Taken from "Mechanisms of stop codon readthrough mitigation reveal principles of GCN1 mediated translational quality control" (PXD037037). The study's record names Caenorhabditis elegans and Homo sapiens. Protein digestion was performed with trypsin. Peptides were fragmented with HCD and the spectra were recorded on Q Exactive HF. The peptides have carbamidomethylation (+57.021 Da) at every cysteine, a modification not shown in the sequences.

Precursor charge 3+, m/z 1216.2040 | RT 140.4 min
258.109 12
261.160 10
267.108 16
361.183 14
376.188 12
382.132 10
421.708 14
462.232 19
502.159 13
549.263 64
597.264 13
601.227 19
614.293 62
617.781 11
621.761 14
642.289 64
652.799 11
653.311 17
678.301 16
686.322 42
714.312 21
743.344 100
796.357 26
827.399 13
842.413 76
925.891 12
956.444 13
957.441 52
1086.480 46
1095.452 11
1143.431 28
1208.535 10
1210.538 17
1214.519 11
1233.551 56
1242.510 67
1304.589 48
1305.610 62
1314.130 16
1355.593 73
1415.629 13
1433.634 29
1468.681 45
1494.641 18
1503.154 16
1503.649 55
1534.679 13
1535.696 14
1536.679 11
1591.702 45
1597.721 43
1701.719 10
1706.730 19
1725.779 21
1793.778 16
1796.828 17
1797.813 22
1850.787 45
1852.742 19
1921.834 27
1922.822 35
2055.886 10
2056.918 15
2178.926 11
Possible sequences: not identified